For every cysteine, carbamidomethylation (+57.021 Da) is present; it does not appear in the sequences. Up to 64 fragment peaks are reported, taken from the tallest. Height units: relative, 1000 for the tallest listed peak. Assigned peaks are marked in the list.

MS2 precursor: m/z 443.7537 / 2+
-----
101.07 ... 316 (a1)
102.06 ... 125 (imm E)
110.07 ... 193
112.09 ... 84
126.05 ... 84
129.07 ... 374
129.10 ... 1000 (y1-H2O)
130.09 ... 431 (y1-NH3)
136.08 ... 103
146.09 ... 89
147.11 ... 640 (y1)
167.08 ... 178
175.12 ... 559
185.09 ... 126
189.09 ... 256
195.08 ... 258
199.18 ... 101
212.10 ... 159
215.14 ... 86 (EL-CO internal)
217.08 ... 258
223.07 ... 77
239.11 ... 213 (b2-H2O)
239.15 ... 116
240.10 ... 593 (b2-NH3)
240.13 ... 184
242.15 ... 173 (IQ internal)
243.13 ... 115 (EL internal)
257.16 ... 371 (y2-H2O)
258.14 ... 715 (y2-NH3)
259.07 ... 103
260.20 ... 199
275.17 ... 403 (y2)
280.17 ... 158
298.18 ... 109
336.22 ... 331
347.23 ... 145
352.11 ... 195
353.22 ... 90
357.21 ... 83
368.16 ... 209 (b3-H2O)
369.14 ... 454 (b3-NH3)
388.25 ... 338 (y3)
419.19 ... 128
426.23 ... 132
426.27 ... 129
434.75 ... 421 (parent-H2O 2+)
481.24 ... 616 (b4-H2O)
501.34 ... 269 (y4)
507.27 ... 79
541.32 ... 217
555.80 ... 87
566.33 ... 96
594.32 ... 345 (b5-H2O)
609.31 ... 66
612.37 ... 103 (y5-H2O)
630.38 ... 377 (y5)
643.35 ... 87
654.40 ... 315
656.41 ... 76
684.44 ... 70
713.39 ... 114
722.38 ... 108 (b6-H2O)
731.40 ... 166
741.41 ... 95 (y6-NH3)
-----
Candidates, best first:
1. QQELIQK (confidence 99%)
Modifications: none
Chemical formula: C38H67N11O13
Mass error: +1.0 ppm
Taxon: Homo sapiens
Observed mass: 885.493 Da
Order not fixed by the main ion series: none

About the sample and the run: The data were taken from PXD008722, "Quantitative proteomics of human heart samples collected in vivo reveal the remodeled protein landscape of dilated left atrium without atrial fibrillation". Species sampled: Homo sapiens. The proteins underwent trypsin digestion. How were the spectra acquired? On Q Exactive, using HCD.